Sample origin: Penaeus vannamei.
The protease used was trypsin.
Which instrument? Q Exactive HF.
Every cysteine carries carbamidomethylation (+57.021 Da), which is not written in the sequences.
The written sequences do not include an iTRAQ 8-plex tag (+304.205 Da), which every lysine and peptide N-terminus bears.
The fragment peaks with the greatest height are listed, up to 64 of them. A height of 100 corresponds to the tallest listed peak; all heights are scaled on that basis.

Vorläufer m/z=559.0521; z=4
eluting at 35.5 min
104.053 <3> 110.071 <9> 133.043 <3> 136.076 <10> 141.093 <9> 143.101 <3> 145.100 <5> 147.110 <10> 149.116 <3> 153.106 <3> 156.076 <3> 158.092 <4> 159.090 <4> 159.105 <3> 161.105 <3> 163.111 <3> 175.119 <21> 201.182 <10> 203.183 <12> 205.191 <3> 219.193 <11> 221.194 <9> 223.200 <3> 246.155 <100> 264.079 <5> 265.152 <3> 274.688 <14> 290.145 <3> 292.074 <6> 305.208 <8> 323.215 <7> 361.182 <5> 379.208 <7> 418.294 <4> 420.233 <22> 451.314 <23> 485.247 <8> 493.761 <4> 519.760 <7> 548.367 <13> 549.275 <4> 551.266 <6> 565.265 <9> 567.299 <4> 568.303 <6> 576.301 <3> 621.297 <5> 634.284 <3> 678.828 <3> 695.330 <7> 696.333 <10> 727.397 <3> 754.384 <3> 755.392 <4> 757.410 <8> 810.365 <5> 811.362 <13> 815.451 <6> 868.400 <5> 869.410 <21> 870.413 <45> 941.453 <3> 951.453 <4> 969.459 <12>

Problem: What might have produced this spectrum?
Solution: SHLDPDCLNLDTPK
Est. probability: 0.99
Lower-ranked matches: n/a

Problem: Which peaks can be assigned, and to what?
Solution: 110.071 [immonium H], 133.043 [immonium C(cam)], 265.152 [b2(2+)], 274.688 [y2(2+)], 305.208 [tag ion], 379.208 [b4(2+)], 451.314 [y1], 485.247 [b6(2+)], 548.367 [y2], 565.265 [b7(2+)], 678.828 [b9(2+)], 757.410 [b4]

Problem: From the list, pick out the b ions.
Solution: b2, b4, b6, b7 and b9.

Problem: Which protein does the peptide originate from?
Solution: Uncharacterized protein (C7M84_000313, A0A423TWU9), residues 23 to 36.

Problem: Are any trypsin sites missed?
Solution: None were missed.

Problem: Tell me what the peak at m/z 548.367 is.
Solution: The signal at m/z 548.367 is annotated y2: the last 2 residues (PK), charge 1+.